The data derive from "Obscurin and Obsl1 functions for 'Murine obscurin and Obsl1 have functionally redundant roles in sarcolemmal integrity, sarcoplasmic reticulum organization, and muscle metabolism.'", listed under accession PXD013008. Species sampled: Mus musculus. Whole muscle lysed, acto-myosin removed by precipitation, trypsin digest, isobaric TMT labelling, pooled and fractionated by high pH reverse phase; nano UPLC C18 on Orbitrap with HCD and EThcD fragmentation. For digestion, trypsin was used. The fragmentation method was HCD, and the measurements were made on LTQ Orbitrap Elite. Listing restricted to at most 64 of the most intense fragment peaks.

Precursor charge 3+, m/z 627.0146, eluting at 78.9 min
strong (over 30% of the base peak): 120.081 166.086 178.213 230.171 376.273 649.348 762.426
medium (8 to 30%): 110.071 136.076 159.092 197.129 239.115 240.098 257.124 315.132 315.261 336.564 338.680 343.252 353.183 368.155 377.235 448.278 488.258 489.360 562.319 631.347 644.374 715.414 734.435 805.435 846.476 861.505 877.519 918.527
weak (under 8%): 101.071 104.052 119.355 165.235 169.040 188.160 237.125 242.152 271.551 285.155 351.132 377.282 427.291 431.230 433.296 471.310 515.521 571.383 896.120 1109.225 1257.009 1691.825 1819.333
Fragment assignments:
- 166.09: y1
- 237.13: y2
- 377.24: b1
- 448.28: b2
- 562.32: b3
- 649.35: b4
- 762.43: b5
- 861.51: b6
- 918.53: b7
- 631.35: b4-H2O
- 285.16: GVQ internal
- 101.07: immonium Q
- 120.08: immonium F
- 230.17: cleaved tag
Best match: (tmt)-FANSLVGVQQQLQAF, near certain
Mods: a TMT 6/10/11-plex tag on the N-terminus; Elemental formula: C83[13C]4H136N21[15N]O24; Calculated monoisotopic mass: 1878.0202 Da; From protein: Spectrin beta chain, non-erythrocytic 1 (Sptbn1, Q62261); Precursor neutral mass: 1878.022 Da; Termini: one end was not made by the enzyme